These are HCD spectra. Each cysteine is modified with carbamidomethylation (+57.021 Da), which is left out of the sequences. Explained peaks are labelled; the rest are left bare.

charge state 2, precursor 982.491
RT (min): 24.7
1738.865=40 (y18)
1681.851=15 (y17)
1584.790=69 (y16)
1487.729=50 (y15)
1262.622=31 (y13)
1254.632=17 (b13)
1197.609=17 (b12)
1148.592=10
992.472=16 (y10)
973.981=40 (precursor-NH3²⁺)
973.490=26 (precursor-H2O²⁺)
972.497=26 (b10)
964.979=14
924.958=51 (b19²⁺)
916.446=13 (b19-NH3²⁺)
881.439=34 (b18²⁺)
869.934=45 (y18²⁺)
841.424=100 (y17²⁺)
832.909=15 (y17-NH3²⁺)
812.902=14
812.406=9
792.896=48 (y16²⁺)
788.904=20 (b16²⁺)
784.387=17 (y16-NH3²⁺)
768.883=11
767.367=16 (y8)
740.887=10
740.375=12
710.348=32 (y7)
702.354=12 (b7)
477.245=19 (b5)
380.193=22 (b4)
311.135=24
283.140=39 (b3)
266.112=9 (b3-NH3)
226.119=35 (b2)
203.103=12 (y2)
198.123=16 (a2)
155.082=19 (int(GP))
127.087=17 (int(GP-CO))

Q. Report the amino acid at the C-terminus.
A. P, that is, proline.

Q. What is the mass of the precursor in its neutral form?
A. It is 1962.967 Da, since (m/z − 1.00728) × 2 gives that value.

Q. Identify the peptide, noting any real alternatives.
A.
- PQGPPPQGGRPQGPPQGQSP (confidence 99%)

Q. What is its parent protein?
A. Salivary acidic proline-rich phosphoprotein 1/2 (PRH1, P02810), residues 146 to 165.